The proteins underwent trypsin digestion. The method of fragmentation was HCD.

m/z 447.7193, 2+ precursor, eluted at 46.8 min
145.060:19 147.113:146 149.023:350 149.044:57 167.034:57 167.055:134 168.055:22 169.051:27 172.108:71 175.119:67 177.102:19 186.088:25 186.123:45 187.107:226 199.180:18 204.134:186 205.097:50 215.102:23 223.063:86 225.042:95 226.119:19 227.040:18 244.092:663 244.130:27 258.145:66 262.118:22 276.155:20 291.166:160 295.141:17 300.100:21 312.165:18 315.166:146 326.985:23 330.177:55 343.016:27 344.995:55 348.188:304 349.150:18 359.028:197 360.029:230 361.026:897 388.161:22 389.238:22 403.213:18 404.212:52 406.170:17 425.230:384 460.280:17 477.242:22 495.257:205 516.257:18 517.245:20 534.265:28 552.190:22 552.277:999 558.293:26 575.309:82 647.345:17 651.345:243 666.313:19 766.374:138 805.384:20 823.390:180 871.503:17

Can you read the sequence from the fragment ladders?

Precursor at m/z 447.7193 and 2+, hence neutral mass 893.424 Da.

Start at 19.018 (water plus a proton) and follow the y series from the C-terminus:
y1 147.113: +128.095 = K
y2 204.134: +57.021 = G
y3 291.166: +87.032 = S
y4 348.188: +57.022 = G
y5 495.257: +147.069 = F
y6 552.277: +57.020 = G
y7 651.345: +99.068 = V
y8 766.374: +115.029 = D
y9 823.390: +57.016 = G
Spacing between the final y ion and MH+: 71.04 = A

AGDVGFGSGK is the matched peptide, and its calculated mass is 893.424 Da.

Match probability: 0.99
Explained peaks: 145.060 (internal GS), 147.113 (y1), 177.102 (internal GF-CO), 186.123 (y2-H2O), 187.107 (y2-NH3), 204.134 (y2), 205.097 (internal GF), 215.102 (internal DV), 244.092 (b3), 262.118 (internal GFG), 291.166 (y3), 330.177 (y4-H2O), 348.188 (y4), 349.150 (internal GFGS), 477.242 (y5-H2O), 495.257 (y5), 534.265 (y6-H2O), 552.277 (y6), 651.345 (y7), 766.374 (y8), 805.384 (y9-H2O), 823.390 (y9)